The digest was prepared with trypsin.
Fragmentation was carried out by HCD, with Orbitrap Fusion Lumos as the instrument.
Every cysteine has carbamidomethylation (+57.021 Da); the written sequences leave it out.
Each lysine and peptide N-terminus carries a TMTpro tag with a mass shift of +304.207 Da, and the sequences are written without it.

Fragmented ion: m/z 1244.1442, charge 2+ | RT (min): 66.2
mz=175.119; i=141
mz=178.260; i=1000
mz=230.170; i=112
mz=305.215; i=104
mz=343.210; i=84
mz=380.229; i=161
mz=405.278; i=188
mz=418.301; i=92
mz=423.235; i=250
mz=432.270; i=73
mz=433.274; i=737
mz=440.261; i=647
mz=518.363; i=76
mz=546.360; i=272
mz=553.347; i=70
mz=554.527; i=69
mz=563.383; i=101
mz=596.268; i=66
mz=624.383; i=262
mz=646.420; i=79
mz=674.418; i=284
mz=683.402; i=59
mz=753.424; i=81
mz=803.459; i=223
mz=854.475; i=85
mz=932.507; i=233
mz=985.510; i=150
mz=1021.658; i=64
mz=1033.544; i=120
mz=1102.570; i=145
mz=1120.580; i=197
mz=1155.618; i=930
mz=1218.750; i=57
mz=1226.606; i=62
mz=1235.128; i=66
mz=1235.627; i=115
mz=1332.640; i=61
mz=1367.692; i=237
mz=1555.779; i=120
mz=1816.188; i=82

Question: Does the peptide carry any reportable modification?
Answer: No modifications to list.

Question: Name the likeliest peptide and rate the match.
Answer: QLQEETSPDGIMTEALPPAR
Estimated probability: 99%
Close rivals: -

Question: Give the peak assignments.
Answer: 175.119: y1 | 305.215: intact tag | 343.210: y3 | 405.278: a1 | 423.235: y4-NH3 | 433.274: b1 | 440.261: y4 | 518.363: a2 | 546.360: b2 | 553.347: y5 | 624.383: y6 | 646.420: a3 | 674.418: b3 | 753.424: y7 | 803.459: b4 | 854.475: y8 | 932.507: b5 | 985.510: y9 | 1033.544: b6 | 1102.570: b7-H2O | 1120.580: b7 | 1155.618: y11 | 1235.128: p-H2O++ | 1235.627: p-NH3++ | 1367.692: y13 | 1555.779: y15